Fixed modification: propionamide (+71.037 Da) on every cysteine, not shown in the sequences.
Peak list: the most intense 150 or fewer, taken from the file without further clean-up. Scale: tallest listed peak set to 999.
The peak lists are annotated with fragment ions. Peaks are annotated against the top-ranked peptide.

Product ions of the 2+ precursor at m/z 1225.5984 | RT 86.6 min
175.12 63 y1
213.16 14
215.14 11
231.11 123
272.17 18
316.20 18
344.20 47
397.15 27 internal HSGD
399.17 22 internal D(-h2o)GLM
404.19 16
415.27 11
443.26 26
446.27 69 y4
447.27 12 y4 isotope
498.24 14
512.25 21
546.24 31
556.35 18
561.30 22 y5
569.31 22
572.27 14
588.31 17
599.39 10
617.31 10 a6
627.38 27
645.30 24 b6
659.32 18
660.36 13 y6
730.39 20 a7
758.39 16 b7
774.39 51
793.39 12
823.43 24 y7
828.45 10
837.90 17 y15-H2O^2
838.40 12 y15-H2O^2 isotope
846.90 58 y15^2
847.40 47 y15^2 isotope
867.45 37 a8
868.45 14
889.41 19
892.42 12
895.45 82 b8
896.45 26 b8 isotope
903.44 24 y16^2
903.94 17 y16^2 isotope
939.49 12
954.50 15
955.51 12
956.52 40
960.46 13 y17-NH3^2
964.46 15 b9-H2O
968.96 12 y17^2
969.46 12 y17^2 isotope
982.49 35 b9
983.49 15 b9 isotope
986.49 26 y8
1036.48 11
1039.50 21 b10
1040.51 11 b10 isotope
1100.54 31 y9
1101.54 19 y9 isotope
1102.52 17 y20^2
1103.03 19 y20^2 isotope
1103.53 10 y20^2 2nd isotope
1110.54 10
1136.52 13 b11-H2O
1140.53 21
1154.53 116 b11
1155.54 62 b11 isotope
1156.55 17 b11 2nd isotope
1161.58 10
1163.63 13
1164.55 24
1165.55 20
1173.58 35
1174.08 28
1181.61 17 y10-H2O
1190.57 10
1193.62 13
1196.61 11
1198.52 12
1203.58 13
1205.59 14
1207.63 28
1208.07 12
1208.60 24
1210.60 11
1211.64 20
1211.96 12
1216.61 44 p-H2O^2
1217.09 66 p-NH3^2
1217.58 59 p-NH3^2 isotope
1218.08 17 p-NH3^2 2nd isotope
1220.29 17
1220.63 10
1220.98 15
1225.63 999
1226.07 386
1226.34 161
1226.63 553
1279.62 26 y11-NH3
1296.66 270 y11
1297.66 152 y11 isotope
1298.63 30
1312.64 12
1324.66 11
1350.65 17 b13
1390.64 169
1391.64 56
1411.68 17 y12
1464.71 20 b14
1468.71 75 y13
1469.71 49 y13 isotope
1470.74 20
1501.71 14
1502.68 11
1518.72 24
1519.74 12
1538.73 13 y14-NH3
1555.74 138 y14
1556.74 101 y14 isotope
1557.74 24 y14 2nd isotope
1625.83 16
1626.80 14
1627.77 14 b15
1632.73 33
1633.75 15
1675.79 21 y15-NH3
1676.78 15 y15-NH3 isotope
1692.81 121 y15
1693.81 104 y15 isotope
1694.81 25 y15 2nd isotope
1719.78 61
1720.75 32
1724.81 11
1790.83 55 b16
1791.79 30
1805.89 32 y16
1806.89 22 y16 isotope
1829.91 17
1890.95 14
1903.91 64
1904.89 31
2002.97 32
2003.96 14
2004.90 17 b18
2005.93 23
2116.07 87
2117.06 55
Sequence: FVD(-h2o)GLMIHSGDPVNYYVDTAVR
Estimated probability: 85%
Also possible: -
PTMs: dehydration on D3
Calculated monoisotopic mass: 2449.1736 Da
Matched intensity: 39%
Bonds covered: 15 of 21
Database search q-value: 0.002
Source protein: Small ribosomal subunit protein uS3 (RPS3, P23396)

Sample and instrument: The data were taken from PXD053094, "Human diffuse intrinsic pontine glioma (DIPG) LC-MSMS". Sample source (organism): Homo sapiens. Conditions of this sample: material: anti-Flag immunoprecipitate from whole-cell lysate; extract: Flag affinity pull-down, SDS-PAGE gel bands. For digestion, trypsin was used. Instrument = Q Exactive HF; fragmentation = HCD.